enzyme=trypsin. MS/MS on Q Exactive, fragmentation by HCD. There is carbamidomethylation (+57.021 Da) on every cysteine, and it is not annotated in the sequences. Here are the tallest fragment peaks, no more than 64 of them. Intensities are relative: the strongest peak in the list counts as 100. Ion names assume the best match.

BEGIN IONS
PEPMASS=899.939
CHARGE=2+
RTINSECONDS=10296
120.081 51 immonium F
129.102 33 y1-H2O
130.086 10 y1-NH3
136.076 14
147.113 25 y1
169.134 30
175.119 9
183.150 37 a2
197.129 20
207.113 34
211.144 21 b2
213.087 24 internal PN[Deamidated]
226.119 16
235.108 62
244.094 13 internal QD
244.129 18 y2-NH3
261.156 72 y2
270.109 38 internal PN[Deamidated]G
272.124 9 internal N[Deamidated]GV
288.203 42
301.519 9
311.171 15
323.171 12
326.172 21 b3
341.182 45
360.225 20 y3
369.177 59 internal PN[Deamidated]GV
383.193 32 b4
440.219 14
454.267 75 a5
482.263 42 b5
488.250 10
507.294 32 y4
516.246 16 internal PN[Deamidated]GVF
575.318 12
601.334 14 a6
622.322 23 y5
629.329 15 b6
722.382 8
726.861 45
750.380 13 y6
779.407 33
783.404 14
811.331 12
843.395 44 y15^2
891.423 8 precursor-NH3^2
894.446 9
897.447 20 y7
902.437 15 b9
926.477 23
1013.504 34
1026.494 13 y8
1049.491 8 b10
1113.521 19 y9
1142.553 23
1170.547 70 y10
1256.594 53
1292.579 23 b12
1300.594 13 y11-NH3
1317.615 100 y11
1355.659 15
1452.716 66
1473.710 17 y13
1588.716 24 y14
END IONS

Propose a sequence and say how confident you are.
LPN[Deamidated]GVFGSEFQDFVNK
P(correct): 99%

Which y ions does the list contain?
y1, y2, y3, y4, y5, y6, y7, y8, y9, y10, y11, y13, y14 and y15.

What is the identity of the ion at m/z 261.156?
m/z 261.156 = y2; the last 2 residues (NK), charge 1+.

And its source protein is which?
Dual specificity mitogen-activated protein kinase kinase 1 (MAP2K1, A0A8V0ZBN6, Gallus gallus), residues 385 to 400; the same sequence is also encoded elsewhere (other genes: 1).

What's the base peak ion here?
What appears at m/z 1317.615 is y11, namely the last 11 residues (FGSEFQDFVNK), charge 1+.